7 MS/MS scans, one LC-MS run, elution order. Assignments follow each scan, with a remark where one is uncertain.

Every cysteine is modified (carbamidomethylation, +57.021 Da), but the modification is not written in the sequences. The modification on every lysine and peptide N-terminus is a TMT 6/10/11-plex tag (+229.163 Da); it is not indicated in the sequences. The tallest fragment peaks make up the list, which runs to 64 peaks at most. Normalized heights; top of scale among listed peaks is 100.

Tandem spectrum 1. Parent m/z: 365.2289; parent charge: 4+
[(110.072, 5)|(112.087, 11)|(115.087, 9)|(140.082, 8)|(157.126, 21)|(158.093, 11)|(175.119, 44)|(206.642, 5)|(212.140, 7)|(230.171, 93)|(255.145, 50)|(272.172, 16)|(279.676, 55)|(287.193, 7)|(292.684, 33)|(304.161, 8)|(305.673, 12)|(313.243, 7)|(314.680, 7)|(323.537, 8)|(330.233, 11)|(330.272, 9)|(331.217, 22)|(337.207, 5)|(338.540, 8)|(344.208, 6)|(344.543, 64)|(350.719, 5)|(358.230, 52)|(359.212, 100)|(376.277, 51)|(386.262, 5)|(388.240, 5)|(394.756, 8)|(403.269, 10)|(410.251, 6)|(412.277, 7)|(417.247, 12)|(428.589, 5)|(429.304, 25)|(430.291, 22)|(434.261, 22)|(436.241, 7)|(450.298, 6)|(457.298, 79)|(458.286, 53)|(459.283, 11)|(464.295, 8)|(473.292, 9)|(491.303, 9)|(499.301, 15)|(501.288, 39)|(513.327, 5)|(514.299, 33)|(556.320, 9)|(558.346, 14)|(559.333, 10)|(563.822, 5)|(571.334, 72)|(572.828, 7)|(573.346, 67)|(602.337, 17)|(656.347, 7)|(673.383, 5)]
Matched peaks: 175.119 y1 | 304.161 y2 | 417.247 y3 | 514.299 y4 | 436.241 y7^2 | 394.756 b3^2 | 158.093 y1-NH3 | 464.295 b4-NH3^2 | 112.087 imm(R-NH3) | 230.171 intact tag
Putative IDs:
  KSNRPLER [90%]
Elemental formula: C57[13C]8H114N18[15N]2O17
Backbone bonds with an ion: 6 of 7
Organism: Chlamydomonas reinhardtii

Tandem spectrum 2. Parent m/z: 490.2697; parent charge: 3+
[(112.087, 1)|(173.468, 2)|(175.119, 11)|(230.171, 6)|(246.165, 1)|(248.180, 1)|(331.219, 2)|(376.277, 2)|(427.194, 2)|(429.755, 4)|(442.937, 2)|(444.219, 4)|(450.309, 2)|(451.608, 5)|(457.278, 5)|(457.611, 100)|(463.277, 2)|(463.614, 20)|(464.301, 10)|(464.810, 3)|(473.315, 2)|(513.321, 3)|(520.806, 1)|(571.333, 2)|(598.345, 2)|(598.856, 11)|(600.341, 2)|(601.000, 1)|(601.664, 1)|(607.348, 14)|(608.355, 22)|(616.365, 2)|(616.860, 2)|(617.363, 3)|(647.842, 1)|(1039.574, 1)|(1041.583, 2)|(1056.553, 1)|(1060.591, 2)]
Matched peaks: -
Putative IDs: no reliable match

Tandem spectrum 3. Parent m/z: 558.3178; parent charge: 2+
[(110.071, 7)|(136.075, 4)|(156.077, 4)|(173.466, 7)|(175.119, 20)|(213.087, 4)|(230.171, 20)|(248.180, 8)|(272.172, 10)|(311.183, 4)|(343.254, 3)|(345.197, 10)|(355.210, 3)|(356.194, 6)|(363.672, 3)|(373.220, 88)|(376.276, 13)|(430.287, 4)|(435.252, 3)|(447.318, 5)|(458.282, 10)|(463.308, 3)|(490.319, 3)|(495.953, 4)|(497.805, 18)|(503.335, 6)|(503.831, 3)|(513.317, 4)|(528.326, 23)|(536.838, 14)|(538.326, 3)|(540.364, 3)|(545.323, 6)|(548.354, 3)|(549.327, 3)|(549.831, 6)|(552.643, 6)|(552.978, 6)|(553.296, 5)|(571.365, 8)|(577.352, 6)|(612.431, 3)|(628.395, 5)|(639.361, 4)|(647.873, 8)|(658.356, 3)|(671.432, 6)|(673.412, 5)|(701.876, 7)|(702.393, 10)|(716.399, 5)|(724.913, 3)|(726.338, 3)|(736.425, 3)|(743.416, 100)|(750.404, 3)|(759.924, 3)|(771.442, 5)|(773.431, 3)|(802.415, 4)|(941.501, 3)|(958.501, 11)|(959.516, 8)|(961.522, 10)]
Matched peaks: 175.119 y1 | 373.220 y3 | 658.356 y6 | 771.442 y7 | 345.197 b1 | 458.282 b2 | 571.365 b3 | 628.395 b4 | 743.416 b5 | 355.210 y3-H2O | 356.194 y3-NH3 | 430.287 a2 | 213.087 internal DP | 230.171 intact tag
Putative IDs:
  DLIGDPTR [75%]

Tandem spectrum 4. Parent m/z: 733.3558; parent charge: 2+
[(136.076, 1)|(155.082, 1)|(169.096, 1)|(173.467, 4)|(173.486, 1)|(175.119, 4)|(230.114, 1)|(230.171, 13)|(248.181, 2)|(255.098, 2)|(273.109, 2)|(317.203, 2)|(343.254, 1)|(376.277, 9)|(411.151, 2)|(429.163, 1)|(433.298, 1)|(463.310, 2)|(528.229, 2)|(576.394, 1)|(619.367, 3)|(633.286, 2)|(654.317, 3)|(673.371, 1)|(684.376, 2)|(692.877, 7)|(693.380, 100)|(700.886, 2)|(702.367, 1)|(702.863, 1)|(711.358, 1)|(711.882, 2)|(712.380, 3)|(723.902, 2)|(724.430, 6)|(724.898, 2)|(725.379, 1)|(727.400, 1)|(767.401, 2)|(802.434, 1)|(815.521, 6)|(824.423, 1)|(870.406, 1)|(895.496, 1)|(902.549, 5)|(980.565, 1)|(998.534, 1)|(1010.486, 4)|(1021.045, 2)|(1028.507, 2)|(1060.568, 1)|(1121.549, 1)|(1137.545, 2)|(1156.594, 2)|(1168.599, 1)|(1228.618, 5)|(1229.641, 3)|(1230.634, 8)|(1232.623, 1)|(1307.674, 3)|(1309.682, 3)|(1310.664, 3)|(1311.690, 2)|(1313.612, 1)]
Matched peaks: -
Putative IDs: no confident match

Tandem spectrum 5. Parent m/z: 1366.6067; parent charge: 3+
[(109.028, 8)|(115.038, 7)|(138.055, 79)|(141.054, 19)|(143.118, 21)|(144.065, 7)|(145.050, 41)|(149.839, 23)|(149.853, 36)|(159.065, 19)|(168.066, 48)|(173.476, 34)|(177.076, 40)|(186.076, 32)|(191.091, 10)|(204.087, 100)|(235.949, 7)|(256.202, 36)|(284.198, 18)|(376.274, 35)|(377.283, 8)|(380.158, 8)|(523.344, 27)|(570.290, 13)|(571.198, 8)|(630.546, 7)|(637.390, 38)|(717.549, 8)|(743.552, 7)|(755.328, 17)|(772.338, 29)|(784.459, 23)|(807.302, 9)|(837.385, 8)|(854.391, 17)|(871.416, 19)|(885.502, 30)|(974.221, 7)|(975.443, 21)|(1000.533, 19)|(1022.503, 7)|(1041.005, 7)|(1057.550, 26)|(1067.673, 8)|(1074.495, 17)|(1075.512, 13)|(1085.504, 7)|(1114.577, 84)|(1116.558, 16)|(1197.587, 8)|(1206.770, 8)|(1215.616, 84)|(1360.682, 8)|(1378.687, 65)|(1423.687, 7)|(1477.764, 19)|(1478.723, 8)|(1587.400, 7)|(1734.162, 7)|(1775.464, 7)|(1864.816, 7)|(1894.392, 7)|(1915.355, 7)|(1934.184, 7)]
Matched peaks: -
Putative IDs: no confident match

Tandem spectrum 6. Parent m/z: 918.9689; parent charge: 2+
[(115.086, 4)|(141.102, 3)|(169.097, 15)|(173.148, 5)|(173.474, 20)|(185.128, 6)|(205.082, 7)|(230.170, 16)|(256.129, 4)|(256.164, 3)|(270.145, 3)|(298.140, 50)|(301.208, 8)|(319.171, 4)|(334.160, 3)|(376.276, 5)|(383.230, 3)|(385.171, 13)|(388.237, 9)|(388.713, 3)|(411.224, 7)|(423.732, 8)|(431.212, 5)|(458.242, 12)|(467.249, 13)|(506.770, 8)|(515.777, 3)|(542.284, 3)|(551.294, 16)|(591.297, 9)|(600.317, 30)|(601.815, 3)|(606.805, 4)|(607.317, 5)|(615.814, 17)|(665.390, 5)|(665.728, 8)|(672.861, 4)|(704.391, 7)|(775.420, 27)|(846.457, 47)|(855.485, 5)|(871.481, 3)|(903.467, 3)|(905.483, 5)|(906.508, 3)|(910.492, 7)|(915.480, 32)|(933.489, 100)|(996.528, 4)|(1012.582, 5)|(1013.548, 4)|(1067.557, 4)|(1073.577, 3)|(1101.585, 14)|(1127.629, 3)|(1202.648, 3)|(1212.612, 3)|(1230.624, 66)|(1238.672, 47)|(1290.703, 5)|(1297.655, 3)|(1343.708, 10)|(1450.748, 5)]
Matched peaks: -
Putative IDs: none found

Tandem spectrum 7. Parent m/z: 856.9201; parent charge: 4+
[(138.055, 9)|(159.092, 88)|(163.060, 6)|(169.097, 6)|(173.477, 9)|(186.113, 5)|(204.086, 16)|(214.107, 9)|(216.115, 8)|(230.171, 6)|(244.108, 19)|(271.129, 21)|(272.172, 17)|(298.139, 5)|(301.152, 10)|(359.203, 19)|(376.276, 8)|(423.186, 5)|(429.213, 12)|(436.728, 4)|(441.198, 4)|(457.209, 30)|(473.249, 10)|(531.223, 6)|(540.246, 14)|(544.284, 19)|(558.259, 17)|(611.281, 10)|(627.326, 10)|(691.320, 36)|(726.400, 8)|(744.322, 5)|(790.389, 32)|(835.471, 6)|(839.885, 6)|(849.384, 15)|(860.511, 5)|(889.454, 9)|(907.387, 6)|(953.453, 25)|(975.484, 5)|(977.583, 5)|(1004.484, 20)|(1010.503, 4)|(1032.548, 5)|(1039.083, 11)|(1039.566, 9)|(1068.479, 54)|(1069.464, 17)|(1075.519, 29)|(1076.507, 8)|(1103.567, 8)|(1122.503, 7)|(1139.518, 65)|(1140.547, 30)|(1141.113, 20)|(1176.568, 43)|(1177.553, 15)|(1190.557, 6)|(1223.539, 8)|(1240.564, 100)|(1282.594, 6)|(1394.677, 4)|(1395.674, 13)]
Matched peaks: -
Putative IDs: no peptide assigned

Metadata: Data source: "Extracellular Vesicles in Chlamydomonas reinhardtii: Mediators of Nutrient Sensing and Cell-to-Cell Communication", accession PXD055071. Organism: Chlamydomonas reinhardtii. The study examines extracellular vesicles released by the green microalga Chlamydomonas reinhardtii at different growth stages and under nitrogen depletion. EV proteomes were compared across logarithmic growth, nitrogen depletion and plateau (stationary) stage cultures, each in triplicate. Sample details: material: extracellular vesicles from culture medium. Enzyme: trypsin. MS2 spectra: HCD, acquired on Orbitrap Fusion.